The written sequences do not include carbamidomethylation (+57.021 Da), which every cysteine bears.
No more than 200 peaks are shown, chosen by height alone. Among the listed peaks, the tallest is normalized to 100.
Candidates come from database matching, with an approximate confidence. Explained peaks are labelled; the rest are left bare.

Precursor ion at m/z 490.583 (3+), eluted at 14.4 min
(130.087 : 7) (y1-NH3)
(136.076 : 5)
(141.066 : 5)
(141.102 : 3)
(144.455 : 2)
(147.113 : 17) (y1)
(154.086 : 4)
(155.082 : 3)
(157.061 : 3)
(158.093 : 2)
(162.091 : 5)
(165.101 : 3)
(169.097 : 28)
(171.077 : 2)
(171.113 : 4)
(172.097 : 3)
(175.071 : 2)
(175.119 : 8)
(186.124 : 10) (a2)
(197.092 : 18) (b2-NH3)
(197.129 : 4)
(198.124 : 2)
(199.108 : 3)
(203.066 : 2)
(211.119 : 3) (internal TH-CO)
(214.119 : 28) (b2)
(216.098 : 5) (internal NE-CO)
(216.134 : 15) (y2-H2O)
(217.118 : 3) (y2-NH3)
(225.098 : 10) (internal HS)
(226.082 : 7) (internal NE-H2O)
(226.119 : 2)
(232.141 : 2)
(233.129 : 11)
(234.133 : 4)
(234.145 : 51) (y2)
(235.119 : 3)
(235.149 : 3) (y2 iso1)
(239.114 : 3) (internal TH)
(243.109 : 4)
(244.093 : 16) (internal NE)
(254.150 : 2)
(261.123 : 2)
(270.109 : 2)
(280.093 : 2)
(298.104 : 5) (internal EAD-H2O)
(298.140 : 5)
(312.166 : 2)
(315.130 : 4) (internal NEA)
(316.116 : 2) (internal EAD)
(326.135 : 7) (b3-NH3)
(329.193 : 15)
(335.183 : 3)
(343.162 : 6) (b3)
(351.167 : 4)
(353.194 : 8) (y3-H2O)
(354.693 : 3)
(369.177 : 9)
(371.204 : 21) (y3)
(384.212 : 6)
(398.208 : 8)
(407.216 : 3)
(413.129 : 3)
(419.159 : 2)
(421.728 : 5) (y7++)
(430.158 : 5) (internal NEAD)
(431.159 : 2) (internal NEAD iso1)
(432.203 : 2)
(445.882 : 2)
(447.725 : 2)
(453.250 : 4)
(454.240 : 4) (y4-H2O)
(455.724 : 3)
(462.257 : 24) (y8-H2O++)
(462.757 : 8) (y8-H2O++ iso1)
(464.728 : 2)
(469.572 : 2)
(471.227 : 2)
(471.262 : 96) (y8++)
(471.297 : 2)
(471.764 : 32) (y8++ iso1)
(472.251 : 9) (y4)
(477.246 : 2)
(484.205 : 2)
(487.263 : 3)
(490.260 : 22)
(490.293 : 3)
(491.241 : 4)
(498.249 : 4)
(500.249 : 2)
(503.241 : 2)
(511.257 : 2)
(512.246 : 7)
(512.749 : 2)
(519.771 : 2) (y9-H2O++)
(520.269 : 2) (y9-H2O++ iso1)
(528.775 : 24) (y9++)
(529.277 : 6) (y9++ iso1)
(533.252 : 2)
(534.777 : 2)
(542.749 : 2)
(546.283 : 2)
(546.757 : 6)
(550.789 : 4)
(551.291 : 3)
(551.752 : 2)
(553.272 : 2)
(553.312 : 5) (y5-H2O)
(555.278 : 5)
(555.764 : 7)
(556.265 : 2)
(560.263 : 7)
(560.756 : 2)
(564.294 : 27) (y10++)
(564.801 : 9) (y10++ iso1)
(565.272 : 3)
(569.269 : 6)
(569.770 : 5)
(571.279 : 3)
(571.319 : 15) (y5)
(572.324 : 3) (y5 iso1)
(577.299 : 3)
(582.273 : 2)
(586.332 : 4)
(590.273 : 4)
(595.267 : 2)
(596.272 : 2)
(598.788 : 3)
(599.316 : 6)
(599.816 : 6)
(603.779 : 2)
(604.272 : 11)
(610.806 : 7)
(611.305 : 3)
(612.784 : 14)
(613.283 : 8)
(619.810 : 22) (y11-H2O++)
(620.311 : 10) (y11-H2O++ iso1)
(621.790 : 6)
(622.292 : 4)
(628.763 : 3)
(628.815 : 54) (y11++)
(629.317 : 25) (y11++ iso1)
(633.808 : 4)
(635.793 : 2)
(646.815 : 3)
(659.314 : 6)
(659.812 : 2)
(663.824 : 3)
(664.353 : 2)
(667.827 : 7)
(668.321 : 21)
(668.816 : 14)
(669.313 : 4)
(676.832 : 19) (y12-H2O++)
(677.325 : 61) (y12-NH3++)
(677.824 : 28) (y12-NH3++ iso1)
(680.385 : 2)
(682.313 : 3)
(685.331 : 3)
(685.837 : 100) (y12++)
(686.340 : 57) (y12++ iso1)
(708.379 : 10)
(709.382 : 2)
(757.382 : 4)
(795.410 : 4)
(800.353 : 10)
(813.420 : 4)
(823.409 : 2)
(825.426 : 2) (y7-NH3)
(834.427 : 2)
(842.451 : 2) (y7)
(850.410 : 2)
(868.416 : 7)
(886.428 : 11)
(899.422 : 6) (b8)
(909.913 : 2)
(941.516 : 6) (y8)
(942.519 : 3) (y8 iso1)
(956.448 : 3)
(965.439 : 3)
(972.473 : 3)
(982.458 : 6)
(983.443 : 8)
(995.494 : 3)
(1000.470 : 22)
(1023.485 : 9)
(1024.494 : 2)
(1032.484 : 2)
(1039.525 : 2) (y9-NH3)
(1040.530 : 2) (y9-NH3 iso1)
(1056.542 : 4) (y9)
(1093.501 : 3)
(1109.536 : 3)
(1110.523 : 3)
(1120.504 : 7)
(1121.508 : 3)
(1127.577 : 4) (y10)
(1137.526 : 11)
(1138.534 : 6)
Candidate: VNEADVRDVTHSK, 99%
Modified residues: none
Elemental formula: C60H100N20O23
Share of listed intensity explained: 58%
Bonds covered: 11 of 12
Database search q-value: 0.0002
Source protein: Disks large homolog 1 (Dlg1, Q811D0)
Protein's organism: Mus musculus
Measured neutral mass: 1468.727 Da

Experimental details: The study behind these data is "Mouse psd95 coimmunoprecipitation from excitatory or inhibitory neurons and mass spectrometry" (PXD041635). Material from Mus musculus was analysed. The study identifies PSD95-associated proteins in excitatory versus inhibitory neurons of mouse brain. A Cre-dependent PSD95-GFP knock-in was expressed in CaMKII-positive excitatory or vGAT-positive inhibitory neurons, and PSD95 complexes were pulled down with a GFP nanobody for proteomic analysis. GFP nanobody immunoisolation; DTT reduction, IAA alkylation, TCA/acetone precipitation, trypsin/LysC digestion, HLB desalting; 20% of peptides analysed by nano-LC-MS/MS on a Q Exactive Plus with an 85 min gradient. Experimental condition: genotype: PSD95-GFP knock-in, Cre in vGAT inhibitory neurons; neuron type: inhibitory; extract: GFP nanobody pull-down of PSD95 complexes. Cleavage enzyme: trypsin. Precursor fragmentation: HCD.